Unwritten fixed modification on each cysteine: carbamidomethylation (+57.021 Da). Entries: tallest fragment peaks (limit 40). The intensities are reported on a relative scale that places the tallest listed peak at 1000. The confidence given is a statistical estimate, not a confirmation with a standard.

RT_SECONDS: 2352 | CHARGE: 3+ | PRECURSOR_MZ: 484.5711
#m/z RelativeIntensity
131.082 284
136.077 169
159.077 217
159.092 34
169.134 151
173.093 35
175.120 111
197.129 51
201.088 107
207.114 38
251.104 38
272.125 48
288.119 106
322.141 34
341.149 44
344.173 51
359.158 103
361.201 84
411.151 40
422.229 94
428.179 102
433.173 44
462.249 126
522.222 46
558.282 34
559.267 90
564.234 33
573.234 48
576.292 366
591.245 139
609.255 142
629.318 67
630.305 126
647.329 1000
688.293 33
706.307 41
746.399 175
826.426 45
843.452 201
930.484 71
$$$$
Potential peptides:
#1 SAEAYSPVANTWR - high
Modifications: none | Molecular formula: C64H94N18O21 | Calculated monoisotopic mass: 1450.6841 Da | Matched intensity: 94% | Bond coverage: 11 of 12 | Source protein: Kelch-like protein 10 (KLHL10, Q6JEL2)
Explained peaks:
y5: 647.329
y4: 576.292
a2: 131.082
b2: 159.077
y7: 843.452
y6: 746.399
imm(Y): 136.077
internal-PV-CO: 169.134
b6: 609.255
b6-H2O: 591.245
y5-NH3: 630.305
y3: 462.249
y1: 175.120
internal-AE: 201.088
b3: 288.119
b4: 359.158
y7++: 422.229
y4-NH3: 559.267
y2: 361.201
y8: 930.484
y5-H2O: 629.318
y2-NH3: 344.173
internal-PV: 197.129
internal-AEA: 272.125
b5: 522.222
y7-NH3: 826.426
b4-H2O: 341.149
b7: 706.307
internal-YS: 251.104
internal-AE-CO: 173.093
imm(W): 159.092
internal-AYS: 322.141
y4-H2O: 558.282
b7-H2O: 688.293

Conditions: Sampled organism(s): Homo sapiens. Proteolysis was carried out with trypsin. Fragmentation by HCD.